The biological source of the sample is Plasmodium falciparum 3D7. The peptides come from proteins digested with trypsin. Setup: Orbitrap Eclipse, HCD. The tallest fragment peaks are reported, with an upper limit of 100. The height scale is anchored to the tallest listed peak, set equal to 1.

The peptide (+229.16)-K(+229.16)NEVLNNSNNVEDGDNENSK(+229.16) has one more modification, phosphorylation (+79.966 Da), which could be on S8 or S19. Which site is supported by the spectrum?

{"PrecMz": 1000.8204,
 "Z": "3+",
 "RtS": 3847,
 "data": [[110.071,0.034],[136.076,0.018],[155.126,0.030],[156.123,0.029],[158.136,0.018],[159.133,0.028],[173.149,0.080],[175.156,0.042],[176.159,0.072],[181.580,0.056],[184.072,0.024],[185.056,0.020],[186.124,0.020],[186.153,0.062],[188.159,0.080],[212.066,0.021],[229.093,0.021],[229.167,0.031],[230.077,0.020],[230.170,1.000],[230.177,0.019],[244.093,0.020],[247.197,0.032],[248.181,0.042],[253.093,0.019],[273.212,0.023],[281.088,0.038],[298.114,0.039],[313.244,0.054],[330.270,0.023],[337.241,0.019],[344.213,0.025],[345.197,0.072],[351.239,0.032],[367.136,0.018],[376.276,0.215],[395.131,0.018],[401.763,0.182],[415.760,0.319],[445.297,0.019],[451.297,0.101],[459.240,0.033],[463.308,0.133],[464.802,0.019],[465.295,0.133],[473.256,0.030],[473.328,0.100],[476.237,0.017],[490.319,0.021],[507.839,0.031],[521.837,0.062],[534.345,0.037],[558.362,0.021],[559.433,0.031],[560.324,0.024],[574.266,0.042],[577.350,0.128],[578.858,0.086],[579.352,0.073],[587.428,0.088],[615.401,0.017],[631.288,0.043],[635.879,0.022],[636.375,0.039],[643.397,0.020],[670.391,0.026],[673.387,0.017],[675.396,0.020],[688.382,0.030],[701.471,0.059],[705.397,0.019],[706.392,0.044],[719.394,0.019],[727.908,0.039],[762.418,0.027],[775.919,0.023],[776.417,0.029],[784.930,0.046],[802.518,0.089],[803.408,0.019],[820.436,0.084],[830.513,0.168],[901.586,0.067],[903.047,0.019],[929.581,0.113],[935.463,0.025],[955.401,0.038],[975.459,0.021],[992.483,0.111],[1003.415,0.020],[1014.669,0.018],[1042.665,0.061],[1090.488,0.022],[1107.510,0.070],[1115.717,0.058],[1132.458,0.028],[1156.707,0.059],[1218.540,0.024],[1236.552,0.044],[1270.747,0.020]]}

When tested against y2 at 463.308, y3 at 577.350 and y7 at 992.483, the placement at S8 holds and the placement at S19 does not. (+229.16)-K(+229.16)NEVLNNS(+79.97)NNVEDGDNENSK(+229.16), modified at S8.

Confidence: confident
Identified fragments: 230.170: intact tag, 415.760: b3^2, 376.276: y1, 830.513: b3, 465.295: b4^2, 463.308: y2, 577.350: y3, 929.581: b4, 992.483: y7, 802.518: a3, 587.428: b1, 578.858: b6^2, 820.436: y5, 1107.510: y8, 901.586: a4, 521.837: b5^2, 1042.665: b5, 701.471: b2, 1156.707: b6, 706.392: y4, 1236.552: y9, 351.239: b2^2, 559.433: a1, 688.382: y4-H2O, 670.391: b8-H3PO4^2, 935.463: y6, 1218.540: y9-H2O, 560.324: y3-NH3, 1090.488: y8-NH3, 635.879: b7^2, 975.459: y7-NH3, 229.093: internal NN, 230.077: internal DN, 244.093: internal NE, 1270.747: b7, 445.297: y2-H2O, 803.408: y5-NH3, 1014.669: a5